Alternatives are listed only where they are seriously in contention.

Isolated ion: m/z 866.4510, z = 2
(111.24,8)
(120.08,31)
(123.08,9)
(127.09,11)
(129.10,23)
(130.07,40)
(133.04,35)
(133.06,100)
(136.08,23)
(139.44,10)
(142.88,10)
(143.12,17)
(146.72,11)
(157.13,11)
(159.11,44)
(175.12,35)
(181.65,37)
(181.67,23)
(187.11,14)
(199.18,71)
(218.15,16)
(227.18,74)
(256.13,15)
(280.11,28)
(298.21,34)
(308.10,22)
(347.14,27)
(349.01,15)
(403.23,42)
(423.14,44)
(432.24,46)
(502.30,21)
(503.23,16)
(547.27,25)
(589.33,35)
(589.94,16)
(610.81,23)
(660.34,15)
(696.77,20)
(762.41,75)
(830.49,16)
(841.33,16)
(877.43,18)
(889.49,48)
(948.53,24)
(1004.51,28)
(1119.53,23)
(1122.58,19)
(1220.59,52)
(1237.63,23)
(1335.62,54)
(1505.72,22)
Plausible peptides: {"IIAVDTDDTKLDWAR": "99%"}
Modifications: none | Calculated mass: 1730.8839 Da | Mass error: +2.0 ppm | Cleavages seen: 11 of 14 | Protein match: S-nitrosomycothiol reductase MscR (mscR, O53533) | Protein positions: 207-221
Fragment assignments:
y1: 175.12
a2: 199.18
b2: 227.18
b3: 298.21
y3: 432.24
y4: 547.27
y10²⁺: 610.81
y5: 660.34
y7: 889.49
y8: 1004.51
y9: 1119.53
y10: 1220.59
y11: 1335.62
y13: 1505.72
Looks chimeric with: SVC(cam)FDYQQLSVGQAK, 2+, precursor 865.42. Ions: b2 187.11, b3 347.14, y4 403.23, y5 502.30, y6 589.33

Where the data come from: In terms of species, the sample is from Mycobacterium tuberculosis H37Rv. The digest was prepared with trypsin. Instrument for these spectra: Orbitrap Eclipse.